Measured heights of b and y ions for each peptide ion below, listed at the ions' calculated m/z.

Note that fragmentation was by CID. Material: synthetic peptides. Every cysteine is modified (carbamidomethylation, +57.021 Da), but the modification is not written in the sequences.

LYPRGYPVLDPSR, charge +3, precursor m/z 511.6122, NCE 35
175.119 1 y1
180.106 1 y3 2+
237.619 1 y4 2+
262.151 1 y2
265.658 1 b4 2+
277.155 10 b2
294.161 3 y5 2+
294.169 3 b5 2+
343.695 1 y6 2+
359.204 12 y3
375.700 4 b6 2+
392.222 9 y7 2+
424.227 5 b7 2+
473.753 43 y8 2+
473.761 43 b8 2+
474.231 43 y4
502.264 2 y9 2+
530.303 9 b9 2+
530.309 9 b4
580.315 1 y10 2+
587.315 28 y5
587.330 28 b5
628.841 100 y11 2+
636.343 1 b11 2+
679.859 1 b12 2+
686.383 2 y6
710.373 2 y12 2+
750.393 5 b6
783.436 5 y7
847.446 1 b7
946.499 4 y8
946.515 4 b8
1003.521 1 y9
1059.599 1 b9
1159.622 1 y10
1174.625 1 b10

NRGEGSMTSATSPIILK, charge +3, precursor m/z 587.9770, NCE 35
187.144 1 y3 2+
229.111 2 b4 2+
257.622 1 b5 2+
260.197 10 y2
271.151 1 b2
292.213 2 y5 2+
301.138 4 b6 2+
328.173 4 b3
373.281 10 y3
386.252 6 y7 2+
417.182 26 b8 2+
421.771 3 y8 2+
457.215 10 b4
460.698 22 b9 2+
465.287 11 y9 2+
486.365 3 y4
496.217 68 b10 2+
515.811 23 y10 2+
546.741 63 b11 2+
581.331 21 y11 2+
583.418 13 y5
601.269 9 b6
624.847 3 y12 2+
638.783 3 b13 2+
653.358 2 y13 2+
670.450 53 y6
695.325 14 b14 2+
732.309 22 b7
746.390 3 y15 2+
751.867 26 b15 2+
771.497 100 y7
808.409 49 b16 2+
824.440 20 y16 2+
833.357 19 b8
842.535 25 y8
920.389 5 b9
929.567 12 y9
991.426 3 b10
1030.614 2 y10
1179.506 1 b12

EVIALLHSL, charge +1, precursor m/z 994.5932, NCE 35
342.202 2 b3
356.193 25 y3
413.239 8 b4
469.277 11 y4
526.324 31 b5
582.361 9 y5
639.408 28 b6
653.398 13 y6
766.482 7 y7
776.466 80 b7
863.499 100 b8
865.551 3 y8

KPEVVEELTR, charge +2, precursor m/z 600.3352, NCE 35
175.119 3 y1
226.155 20 b2
276.167 4 y2
277.171 1 b5 2+
324.172 1 y5 2+
355.198 4 b3
373.706 1 y6 2+
389.251 15 y3
406.213 1 b7 2+
423.240 1 y7 2+
454.266 11 b4
513.279 1 b9 2+
518.293 23 y4
536.288 100 y9 2+
553.334 8 b5
647.336 34 y5
682.377 8 b6
746.404 60 y6
811.420 9 b7
845.473 64 y7
924.504 5 b8
974.515 70 y8
1025.551 6 b9
1071.568 94 y9

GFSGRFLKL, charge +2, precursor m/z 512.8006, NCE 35
205.097 12 b2
253.130 1 b5 2+
260.197 15 y2
292.129 5 b3
326.664 1 b6 2+
338.729 1 y5 2+
349.151 1 b4
367.240 2 y6 2+
373.281 2 y3
383.206 2 b7 2+
410.756 26 y7 2+
447.253 10 b8 2+
484.290 5 y8 2+
505.252 4 b5
520.349 2 y4
652.320 8 b6
676.450 1 y5
733.472 9 y6
765.404 100 b7
820.504 32 y7
893.499 10 b8
967.572 1 y8